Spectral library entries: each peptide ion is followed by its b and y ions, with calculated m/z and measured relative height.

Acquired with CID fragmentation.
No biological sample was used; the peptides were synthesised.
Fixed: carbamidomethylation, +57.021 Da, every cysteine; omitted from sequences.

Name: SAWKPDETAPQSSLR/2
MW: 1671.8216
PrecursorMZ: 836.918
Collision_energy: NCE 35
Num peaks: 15
345.156 4 b3
473.251 1 b4
664.844 15 y12^2
685.330 4 b6
687.378 10 y6
758.416 12 y7
793.402 2 y14^2
814.373 3 b7
859.463 6 y8
915.421 1 b8
986.458 4 b9
988.506 9 y9
1103.533 3 y10
1200.585 100 y11
1328.680 2 y12

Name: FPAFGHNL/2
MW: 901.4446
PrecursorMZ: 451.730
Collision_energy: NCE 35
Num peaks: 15
245.128 19 b2
246.145 8 y2
294.150 1 y5^2
316.166 11 b3
329.161 4 b6^2
378.195 100 y7^2
383.204 3 y3
386.182 40 b7^2
440.225 13 y4
463.234 2 b4
587.294 23 y5
657.314 13 b6
658.331 56 y6
755.383 12 y7
771.357 3 b7

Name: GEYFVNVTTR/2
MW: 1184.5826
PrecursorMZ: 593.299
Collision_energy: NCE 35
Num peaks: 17
175.119 3 y1
187.071 4 b2
276.167 15 y2
350.135 24 b3
377.214 57 y3
476.283 21 y4
497.203 26 b4
500.267 100 y8^2
564.788 2 y9^2
590.326 2 y5
689.394 73 y6
710.314 8 b6
809.383 26 b7
836.462 56 y7
910.430 13 b8
999.526 22 y8
1011.478 4 b9

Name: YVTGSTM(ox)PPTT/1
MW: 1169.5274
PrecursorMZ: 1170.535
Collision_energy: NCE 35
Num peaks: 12
415.219 100 y4
562.254 12 y5
609.288 3 b6
663.302 4 y6
750.334 2 y7
756.323 52 b7
807.355 9 y8
853.376 5 b8
908.403 26 y9
950.429 2 b9
1007.471 2 y10
1051.476 32 b10